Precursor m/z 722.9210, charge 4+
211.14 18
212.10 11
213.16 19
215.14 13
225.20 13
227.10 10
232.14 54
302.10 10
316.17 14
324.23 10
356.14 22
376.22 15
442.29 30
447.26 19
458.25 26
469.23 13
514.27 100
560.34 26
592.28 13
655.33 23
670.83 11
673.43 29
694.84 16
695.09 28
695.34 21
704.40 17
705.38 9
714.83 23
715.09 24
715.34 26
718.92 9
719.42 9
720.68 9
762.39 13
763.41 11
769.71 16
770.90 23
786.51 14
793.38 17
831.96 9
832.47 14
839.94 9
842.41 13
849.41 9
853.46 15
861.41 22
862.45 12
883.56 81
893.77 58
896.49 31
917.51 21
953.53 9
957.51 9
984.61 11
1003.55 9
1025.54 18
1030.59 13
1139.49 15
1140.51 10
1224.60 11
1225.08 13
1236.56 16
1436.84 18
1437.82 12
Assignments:
mz,ion
213.16,b2
324.23,int. LLP
356.14,int. PEE
376.22,y3
442.29,y8++
447.26,y4
469.23,int. LPEE
560.34,y5
673.43,y6
718.92,b13++
719.42,b13++ isotope
763.41,b7
786.51,y7
831.96,b15++
832.47,b15++ isotope
883.56,y8
896.49,b16++
984.61,y9
1003.55,b18++
1025.54,b9
1436.84,b13
Candidate: VLVAQHDVYKGLLPEELTPLILATQK
Confidence: 99%
Modified residues: none
Molecular formula: C134H222N32O38
Precursor error: +4.4 ppm
Intensity explained: 34%
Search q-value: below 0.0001
Source protein: Electron transfer flavoprotein subunit alpha, mitochondrial (ETFA, P13804)
Position in protein: 76-101
Taxon: Homo sapiens
Order not fixed by the main ion series: V1-L2, V3-D7, V8-Y9, K10-L13, P14-E15, T24-K26

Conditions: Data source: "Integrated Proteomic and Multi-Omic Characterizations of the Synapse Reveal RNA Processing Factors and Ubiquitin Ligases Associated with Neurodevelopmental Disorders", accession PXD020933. Species in the dataset: Homo sapiens and Mus musculus. Sample details: strain: hiPSC-derived induced neurons; material: induced neurons; time: 3 weeks; extract: postsynaptic density fraction. Proteolysis was carried out with trypsin. The peptide ions were fragmented by HCD; the mass spectrometer was Q Exactive.